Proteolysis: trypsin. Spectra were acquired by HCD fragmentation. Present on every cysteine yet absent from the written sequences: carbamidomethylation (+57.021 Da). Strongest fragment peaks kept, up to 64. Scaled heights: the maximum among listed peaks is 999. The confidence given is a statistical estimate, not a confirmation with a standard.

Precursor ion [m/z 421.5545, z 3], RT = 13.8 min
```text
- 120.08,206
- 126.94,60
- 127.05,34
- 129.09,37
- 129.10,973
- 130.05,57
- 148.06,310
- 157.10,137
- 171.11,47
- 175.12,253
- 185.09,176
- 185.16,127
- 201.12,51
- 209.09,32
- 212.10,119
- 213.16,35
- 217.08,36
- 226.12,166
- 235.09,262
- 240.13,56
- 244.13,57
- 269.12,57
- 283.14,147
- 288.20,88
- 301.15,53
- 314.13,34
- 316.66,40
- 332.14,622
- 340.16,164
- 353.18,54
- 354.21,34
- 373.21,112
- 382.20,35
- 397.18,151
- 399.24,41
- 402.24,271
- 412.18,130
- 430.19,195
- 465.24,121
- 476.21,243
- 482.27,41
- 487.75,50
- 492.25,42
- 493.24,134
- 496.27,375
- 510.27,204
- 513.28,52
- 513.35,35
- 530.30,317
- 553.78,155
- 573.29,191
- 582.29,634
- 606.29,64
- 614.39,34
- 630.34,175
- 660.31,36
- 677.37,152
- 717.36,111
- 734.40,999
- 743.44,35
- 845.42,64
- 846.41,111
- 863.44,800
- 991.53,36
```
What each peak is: 175.12 [y1], 288.20 [y2], 402.24 [y3], 530.30 [y4], 677.37 [y5], 734.40 [y6], 863.44 [y7], 991.53 [y8], 496.27 [y8++], 553.78 [y9++], 582.29 [y10++], 157.10 [b2], 513.28 [y4-NH3], 717.36 [y6-NH3], 845.42 [y7-H2O], 846.41 [y7-NH3], 487.75 [y8-NH3++], 573.29 [y10-H2O++], 382.20 [b4-H2O], 129.10 [a2], 244.13 [a3], 301.15 [internal-GDK], 430.19 [internal-GDKE], 120.08 [immonium F]
Assignment: VGDKEGFQNLR, probability 99%
Precursor error: +0.1 ppm; Intensity explained: 59%; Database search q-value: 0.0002; Neutral mass: 1261.642 Da; Stretches of unproven order: none